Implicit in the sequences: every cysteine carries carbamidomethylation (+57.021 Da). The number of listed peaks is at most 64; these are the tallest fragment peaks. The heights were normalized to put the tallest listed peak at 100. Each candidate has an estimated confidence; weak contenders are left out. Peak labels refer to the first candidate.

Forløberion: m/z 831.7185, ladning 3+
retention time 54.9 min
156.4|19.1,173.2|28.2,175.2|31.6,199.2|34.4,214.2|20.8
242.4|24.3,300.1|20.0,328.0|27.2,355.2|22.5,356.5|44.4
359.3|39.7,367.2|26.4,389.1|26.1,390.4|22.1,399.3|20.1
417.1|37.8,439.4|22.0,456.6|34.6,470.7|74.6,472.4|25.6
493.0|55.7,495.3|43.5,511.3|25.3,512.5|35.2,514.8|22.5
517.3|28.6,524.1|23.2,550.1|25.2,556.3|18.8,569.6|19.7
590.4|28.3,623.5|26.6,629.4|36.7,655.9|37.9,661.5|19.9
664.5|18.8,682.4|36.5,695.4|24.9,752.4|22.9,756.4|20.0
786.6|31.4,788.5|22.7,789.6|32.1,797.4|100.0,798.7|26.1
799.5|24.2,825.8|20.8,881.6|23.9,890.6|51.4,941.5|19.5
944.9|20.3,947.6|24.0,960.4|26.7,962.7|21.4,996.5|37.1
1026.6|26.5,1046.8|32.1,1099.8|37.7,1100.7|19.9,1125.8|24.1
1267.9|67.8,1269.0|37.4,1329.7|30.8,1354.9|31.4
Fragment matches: y1 175.2, y7 788.5, y17 2+ 941.5, y20 3+ 756.4, b3 355.2, a2 199.2, precursor-H2O 3+ 825.8
Candidate sequences: {"ILQEQMETSADNEDTGLEDAKR": "possible"}

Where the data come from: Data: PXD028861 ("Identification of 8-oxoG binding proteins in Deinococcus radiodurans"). Biological source: Deinococcus radiodurans R1 = ATCC 13939 = DSM 20539. Lysates were pulled down with biotinylated 8-oxoG or unmodified 24-mer RNA on streptavidin beads and eluted with high salt. The eluate was run briefly into SDS-PAGE and digested with trypsin in-gel. LC-MS/MS on Orbitrap, with Sequest HT spectral counting. Sample details: strain: R1 (ATCC 13939); material: whole-cell lysate; genotype: wild type; treatment: 8-oxoG-modified RNA bait; medium: TGY; time: harvested at OD600 0.8; extract: RNA affinity pull-down eluate. The digesting enzyme was trypsin. Fragmentation type: HCD. The fragment scans are low resolution (about ±0.5 m/z).